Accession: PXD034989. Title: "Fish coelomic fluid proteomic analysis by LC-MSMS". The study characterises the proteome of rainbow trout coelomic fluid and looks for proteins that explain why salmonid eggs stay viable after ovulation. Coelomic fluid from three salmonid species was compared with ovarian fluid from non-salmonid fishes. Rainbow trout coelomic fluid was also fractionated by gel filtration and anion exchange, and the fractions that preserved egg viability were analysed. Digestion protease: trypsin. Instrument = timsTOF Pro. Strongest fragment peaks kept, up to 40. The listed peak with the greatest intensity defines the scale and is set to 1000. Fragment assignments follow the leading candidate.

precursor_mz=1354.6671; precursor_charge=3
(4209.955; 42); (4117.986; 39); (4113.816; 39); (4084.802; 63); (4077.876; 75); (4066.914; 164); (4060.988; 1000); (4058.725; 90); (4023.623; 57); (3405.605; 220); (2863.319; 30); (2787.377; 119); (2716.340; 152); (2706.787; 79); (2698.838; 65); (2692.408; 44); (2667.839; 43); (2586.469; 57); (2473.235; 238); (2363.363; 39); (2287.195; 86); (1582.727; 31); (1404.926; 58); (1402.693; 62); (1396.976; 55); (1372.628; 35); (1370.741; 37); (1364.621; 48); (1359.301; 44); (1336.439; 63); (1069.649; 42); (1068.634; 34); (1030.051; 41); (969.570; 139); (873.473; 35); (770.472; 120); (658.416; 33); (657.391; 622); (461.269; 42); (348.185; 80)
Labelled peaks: y3 +SNK = 348.185, y4 +L = 461.269, y6 +PV = 657.391, y7 +I = 770.472, y9 +AQ = 969.570, y10 +V = 1068.634, y22 = 2287.195, y24 +GE = 2473.235, y26 +GW = 2716.340, y27 +A = 2787.377, b8 = 873.473, b32 = 3405.605, b27-NH3 = 2863.319
Interpretation: YIVPEGTLC[+57.0215]EIAGWGETQGTSTDDSVLNVAQIPVLSNK
Confidence: 90%
Alternative assignments: -
Modified residues: carbamidomethylation on C9
Molecular formula: C177H281N45O62S
Matched intensity: 44%
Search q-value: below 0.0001
Precursor neutral mass: 4060.979 Da
Stretches of unproven order: Y1-L8, C9-I11, G13-W14, G15-E16, T17-N28, A30-Q31, P33-V34, S36-K38